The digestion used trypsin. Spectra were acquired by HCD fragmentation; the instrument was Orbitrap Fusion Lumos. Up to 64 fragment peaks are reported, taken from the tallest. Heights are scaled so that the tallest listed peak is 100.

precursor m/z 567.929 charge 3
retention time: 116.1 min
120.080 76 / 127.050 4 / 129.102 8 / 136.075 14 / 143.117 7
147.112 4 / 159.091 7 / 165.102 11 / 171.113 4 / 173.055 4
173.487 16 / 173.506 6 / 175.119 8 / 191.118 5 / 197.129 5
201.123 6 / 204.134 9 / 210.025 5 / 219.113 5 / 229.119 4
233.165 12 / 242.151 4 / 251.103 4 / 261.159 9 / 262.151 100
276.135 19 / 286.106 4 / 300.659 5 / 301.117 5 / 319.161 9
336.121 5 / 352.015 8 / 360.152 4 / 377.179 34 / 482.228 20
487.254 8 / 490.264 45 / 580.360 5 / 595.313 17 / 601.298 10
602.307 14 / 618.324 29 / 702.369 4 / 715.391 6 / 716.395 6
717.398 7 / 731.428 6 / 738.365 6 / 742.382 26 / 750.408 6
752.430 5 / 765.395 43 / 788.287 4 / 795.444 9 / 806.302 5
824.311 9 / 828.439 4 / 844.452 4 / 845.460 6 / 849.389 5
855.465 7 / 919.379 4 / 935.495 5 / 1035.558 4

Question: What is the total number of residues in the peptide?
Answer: It contains 15 residues.

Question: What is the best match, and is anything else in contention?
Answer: {"GDQSTDYGIFQIN[+0.9840]SR": "high"}

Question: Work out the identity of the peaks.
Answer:
  120.080 imm. F
  136.075 imm. Y
  143.117 int. GI-28
  171.113 int. GI
  173.055 b2
  175.119 y1
  201.123 int. IN[+0.9840]-28
  229.119 int. IN[+0.9840]
  233.165 int. IF-28
  242.151 int. QI
  261.159 int. IF
  262.151 y2
  276.135 int. FQ
  300.659 y5-18^2
  301.117 b3
  336.121 int. DYG
  360.152 y3-17
  377.179 y3
  490.264 y4
  601.298 y5-17
  618.324 y5
  765.395 y6
  806.302 b8-18
  824.311 b8
  919.379 b9-18
  935.495 y8

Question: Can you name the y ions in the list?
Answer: y1, y2, y3, y4, y5, y6 and y8.